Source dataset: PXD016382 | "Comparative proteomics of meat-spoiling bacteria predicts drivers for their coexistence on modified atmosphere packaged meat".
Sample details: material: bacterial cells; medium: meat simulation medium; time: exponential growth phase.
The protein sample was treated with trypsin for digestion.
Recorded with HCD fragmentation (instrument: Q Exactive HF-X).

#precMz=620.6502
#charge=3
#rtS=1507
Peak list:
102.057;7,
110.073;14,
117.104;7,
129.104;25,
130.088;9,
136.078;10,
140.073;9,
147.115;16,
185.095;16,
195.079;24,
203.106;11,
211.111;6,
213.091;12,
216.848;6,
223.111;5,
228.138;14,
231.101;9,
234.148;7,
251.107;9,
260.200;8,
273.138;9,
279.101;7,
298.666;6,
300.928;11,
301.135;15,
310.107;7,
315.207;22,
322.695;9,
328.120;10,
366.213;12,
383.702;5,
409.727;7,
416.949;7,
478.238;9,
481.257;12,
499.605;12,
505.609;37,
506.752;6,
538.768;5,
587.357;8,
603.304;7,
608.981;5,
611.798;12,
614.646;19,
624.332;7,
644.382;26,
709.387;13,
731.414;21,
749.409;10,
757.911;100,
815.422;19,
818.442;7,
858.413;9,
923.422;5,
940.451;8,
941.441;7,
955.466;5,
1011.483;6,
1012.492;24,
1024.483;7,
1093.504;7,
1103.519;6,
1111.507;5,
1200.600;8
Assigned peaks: 147.12 is y1 +K; 315.21 is y3 +PA; 587.36 is y6 +GSK; 644.38 is y7 +G; 322.70 is y7 2+; 731.41 is y8 +S; 366.21 is y8 2+; 818.44 is y9 +S; 409.73 is y9 2+; 624.33 is y13 2+; 709.39 is y15 2+ +GI; 757.91 is y16 2+ +P; 505.61 is y16 3+; 815.42 is y17 2+ +D; 231.10 is b2 +ET; 941.44 is b9; 129.10 is y1-H2O; 130.09 is y1-NH3; 749.41 is y16-NH3 2+; 213.09 is b2-H2O; 328.12 is b3-H2O; 923.42 is b9-H2O; 1024.48 is b10-H2O; 1111.51 is b11-H2O; 102.06 is a1; 203.11 is a2; 614.65 is precursor-H2O 3+
Candidate sequences:
1) ETDPGIRGDTSSGGSKPAK, 99%
Modifications: none; Formula: C75H126N24O31; Calculated mass: 1858.9021 Da; Intensity explained: 56%; Backbone bonds with an ion: 11 of 18; Protein match: Elongation factor P (efp, A0AAW9K1X3); Cleavage: one end was not made by the enzyme